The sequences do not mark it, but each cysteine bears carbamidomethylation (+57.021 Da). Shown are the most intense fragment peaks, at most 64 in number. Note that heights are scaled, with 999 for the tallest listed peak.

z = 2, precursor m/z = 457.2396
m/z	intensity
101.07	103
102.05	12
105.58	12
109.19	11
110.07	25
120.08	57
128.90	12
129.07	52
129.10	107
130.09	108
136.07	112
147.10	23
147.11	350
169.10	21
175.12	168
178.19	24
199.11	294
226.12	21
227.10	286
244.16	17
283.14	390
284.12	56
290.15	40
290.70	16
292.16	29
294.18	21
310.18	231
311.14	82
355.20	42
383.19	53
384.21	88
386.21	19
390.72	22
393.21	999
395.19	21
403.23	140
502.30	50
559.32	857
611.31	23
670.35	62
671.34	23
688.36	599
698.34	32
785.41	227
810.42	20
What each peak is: 175.12 y1 +R | 290.15 y2 +D | 403.23 y3 +I | 502.30 y4 +V | 559.32 y5 +G | 688.36 y6 +E | 785.41 y7 +P | 393.21 y7 2+ | 129.07 b2 +GA | 226.12 b3 +P | 670.35 y6-H2O | 384.21 y7-H2O 2+ | 101.07 a2 | 169.10 int. AP | 199.11 int. PE-CO | 227.10 int. PE | 284.12 int. PEG | 383.19 int. PEGV | 102.05 Imm-E
Sequence: GAPEGVIDR (99%)
Calculated monoisotopic mass: 912.4665 Da; Backbone bonds with an ion: 7 of 8; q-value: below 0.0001; Measured neutral mass: 912.465 Da

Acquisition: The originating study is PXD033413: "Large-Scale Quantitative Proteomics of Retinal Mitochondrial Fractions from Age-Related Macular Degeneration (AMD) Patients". Taxon: Homo sapiens. The sample: material: retinal pigment epithelium, organelle-enriched fraction; clinical group: no AMD (Minnesota Grading System stage 1). The proteins underwent trypsin digestion. Acquisition was done on Orbitrap Fusion Lumos.